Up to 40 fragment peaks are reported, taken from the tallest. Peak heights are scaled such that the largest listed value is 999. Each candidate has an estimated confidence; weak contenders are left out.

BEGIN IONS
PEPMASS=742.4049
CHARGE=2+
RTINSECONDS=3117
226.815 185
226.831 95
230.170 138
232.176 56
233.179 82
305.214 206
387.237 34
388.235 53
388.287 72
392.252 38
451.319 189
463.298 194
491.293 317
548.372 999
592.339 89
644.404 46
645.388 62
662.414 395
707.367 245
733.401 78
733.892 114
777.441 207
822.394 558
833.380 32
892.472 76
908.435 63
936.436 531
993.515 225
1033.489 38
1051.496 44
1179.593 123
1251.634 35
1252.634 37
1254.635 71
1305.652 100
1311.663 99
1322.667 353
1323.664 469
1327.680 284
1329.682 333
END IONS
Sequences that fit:
* (tmtpro)-WTDDNPK(tmtpro): 0.99
Mods: a TMTpro tag on the N-terminus and a TMTpro tag on K7
Precursor mass error: -0.8 ppm
Bond coverage: 6 of 6
Protein: MotA/TolQ/ExbB proton channel domain-containing protein (Bd1168, Q6MNS0)
Position in protein: 127-133
Neutral mass: 1482.795 Da
Order not shown by the fragments: none
Matched peaks:
305.214,tag ion
451.319,y1
463.298,a1
491.293,b1
548.372,y2
592.339,b2
644.404,y3-H2O
645.388,y3-NH3
662.414,y3
707.367,b3
733.401,p-H2O(2+)
733.892,p-NH3(2+)
777.441,y4
822.394,b4
892.472,y5
908.435,a5
936.436,b5
993.515,y6
1033.489,b6

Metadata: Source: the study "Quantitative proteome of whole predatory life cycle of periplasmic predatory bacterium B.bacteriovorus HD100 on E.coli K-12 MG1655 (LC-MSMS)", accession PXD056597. The sample was obtained from Bdellovibrio bacteriovorus HD100. Enzymatic digestion was performed using trypsin. Measurements were performed with Orbitrap Fusion Lumos as the instrument.